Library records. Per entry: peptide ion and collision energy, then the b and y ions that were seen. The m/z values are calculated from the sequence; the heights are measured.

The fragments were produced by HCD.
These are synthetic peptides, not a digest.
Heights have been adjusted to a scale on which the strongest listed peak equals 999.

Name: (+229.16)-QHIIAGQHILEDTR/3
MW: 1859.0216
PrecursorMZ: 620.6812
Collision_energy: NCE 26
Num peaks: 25
276.167 810 y2
304.690 81 b3++
361.232 54 b4++
396.750 54 b5++
442.235 108 y7++
489.290 81 b7++
495.288 81 b2
520.236 27 y4
534.775 54 y9++
557.820 324 b8++
570.294 54 y10++
608.372 81 b3
614.362 405 b9++
626.836 27 y11++
633.320 189 y5
670.904 81 b10++
721.456 54 b4
735.425 54 b11++
746.404 162 y6
792.938 999 b12++
849.514 27 b6
883.463 81 y7
977.573 108 b7
1068.543 54 y9
1139.580 54 y10

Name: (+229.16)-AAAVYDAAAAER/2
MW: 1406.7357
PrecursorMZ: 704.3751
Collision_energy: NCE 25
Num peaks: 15
175.119 310 y1
301.207 300 b1
372.244 220 b2
443.282 280 b3
517.273 190 y5
542.350 180 b4
588.310 999 y6
820.440 889 b6
866.400 210 y8
891.477 70 b7
962.514 120 b8
965.469 130 y9
1036.506 120 y10
1107.543 230 y11
1233.631 210 b11

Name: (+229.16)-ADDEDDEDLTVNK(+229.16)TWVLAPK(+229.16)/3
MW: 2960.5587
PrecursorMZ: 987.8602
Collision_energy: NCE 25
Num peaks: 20
416.234 143 b2
473.328 856 y2
531.261 285 b3
544.366 285 y3
657.450 285 y4
756.518 143 y5
775.331 285 b5
890.358 285 b6
914.577 571 y12++
959.968 285 b13++
1010.492 285 b14++
1036.611 285 y14++
1094.125 428 y15++
1103.531 285 b15++
1134.427 428 b8
1153.065 571 b16++
1209.607 571 b17++
1216.160 428 y17++
1245.126 999 b18++
1273.673 285 y18++

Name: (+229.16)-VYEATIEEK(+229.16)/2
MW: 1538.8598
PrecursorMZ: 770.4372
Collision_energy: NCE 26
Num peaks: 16
329.239 999 b1
376.276 629 y1
492.302 340 b2
505.318 529 y2
621.345 639 b3
634.361 599 y3
692.382 569 b4
747.445 370 y4
793.429 220 b5
848.493 290 y5
906.513 290 b6
919.530 539 y6
1035.556 280 b7
1048.572 260 y7
1164.599 280 b8
1211.636 849 y8

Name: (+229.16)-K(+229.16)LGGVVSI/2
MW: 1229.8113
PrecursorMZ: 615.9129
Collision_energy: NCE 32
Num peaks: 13
132.102 20 y1
219.134 120 y2
318.202 20 y3
407.781 70 b4++
457.315 629 b5++
506.850 999 b6++
550.366 599 b7++
587.428 40 b1
700.512 10 b2
757.534 10 b3
814.555 20 b4
913.624 80 b5
1012.692 50 b6

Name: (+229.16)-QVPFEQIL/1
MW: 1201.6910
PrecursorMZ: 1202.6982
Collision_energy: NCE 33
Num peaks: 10
245.186 10 y2
358.229 839 b1
457.297 999 b2
554.350 30 b3
701.418 110 b4
746.408 110 y6
830.461 250 b5
845.477 50 y7
958.520 270 b6
1071.604 110 b7

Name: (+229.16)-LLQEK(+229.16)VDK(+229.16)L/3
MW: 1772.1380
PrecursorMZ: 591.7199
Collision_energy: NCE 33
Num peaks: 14
343.254 357 b1
456.338 143 b2
489.360 642 y2
530.860 428 y5++
535.852 214 b5++
584.397 71 b3
585.387 285 b6++
595.381 143 y6++
604.387 143 y3
642.900 999 b7++
659.411 285 y7++
703.455 71 y4
713.440 143 b4
715.953 500 y8++

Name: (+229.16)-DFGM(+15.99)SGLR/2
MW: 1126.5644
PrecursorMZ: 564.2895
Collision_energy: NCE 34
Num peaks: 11
175.119 999 y1
288.203 30 y2
345.197 579 b1
432.257 180 y4
492.266 130 b2
549.287 240 b3
636.313 30 y6
696.322 80 b4
783.382 190 y7
840.376 150 b6
953.460 80 b7

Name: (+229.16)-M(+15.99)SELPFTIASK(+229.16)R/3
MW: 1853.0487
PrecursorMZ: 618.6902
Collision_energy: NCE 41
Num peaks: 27
175.119 539 y1
266.692 40 y2++
310.208 40 y3++
345.727 80 y4++
377.206 60 b1
402.269 150 y5++
452.793 110 y6++
464.238 30 b2
526.327 40 y7++
532.377 40 y2
574.853 959 y8++
593.280 280 b3
619.409 100 y3
631.395 380 y9++
690.446 310 y4
695.916 509 y10++
706.364 420 b4
739.432 470 y11++
803.530 210 y5
840.476 40 b11++
904.578 270 y6
950.485 40 b6
1051.646 190 y7
1148.699 999 y8
1261.783 70 y9
1390.826 20 y10
1477.858 160 y11

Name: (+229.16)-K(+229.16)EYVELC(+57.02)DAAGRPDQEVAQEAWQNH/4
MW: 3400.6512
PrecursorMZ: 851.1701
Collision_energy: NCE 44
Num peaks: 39
156.077 999 y1
270.120 290 y2
294.218 50 b1++
358.739 440 b2++
398.178 30 y3
440.271 350 b3++
489.805 210 b4++
554.326 529 b5++
584.258 30 y4
587.428 100 b1
610.868 160 b6++
617.666 20 b12+++
655.295 20 y5
688.359 150 b14+++
690.883 50 b7++
716.471 90 b2
731.045 40 b15+++
748.397 300 b8++
774.060 200 b16+++
783.916 70 b9++
807.082 90 b17+++
819.434 50 b10++
830.761 50 b18+++
847.945 20 b11++
873.448 20 b19+++
879.534 70 b3
925.995 40 b12++
978.602 50 b4
1032.035 110 b14++
1082.501 30 y9
1096.065 20 b15++
1107.645 70 b5
1160.586 90 b16++
1210.120 50 b17++
1220.729 20 b6
1245.639 40 b18++
1309.668 20 b19++
1374.189 10 b20++
1495.787 40 b8

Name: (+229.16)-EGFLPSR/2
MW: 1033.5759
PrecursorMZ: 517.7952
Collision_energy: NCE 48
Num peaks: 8
175.119 679 y1
262.151 50 y2
359.213 589 b1
416.234 999 b2
472.288 60 y4
563.303 849 b3
619.356 20 y5
676.387 250 b4